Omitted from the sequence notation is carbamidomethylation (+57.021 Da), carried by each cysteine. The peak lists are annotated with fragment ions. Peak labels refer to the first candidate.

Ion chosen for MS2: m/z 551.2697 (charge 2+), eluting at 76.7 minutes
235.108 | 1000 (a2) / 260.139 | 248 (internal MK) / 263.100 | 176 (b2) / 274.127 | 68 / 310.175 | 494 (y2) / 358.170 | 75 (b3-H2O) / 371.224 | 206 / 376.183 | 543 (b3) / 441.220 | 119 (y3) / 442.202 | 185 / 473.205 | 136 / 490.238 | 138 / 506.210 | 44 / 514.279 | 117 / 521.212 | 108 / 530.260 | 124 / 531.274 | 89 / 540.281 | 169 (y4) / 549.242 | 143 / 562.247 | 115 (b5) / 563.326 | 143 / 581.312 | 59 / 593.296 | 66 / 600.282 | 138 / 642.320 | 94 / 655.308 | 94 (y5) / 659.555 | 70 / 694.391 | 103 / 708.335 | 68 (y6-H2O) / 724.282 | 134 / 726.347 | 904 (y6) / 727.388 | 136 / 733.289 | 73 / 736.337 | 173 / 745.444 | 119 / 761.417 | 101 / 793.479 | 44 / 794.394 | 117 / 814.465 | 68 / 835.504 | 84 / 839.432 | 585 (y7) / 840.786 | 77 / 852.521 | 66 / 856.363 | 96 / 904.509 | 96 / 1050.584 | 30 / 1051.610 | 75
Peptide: DFLADVMKY (near certain)
Theoretical neutral mass: 1100.5212 Da
Matched intensity: 57%
From protein: Porin (SAMN05444388_101124, A0A1M5FVJ1)
Protein positions: 155-163
Protein's organism: Flavobacterium johnsoniae
Observed mass: 1100.525 Da
Peptide ends: one end was not made by the enzyme
Order taken from the database: D1-F2, K8-Y9

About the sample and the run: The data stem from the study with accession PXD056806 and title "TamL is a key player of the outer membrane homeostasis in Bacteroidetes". The biological material was derived from Flavobacterium johnsoniae. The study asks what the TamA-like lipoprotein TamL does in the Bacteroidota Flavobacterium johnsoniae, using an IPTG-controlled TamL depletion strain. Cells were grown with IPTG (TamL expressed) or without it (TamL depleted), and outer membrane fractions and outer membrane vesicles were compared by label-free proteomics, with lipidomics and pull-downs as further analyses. Sample conditions: medium: CYE medium. Digest: trypsin. Instrument for these spectra: timsTOF Pro.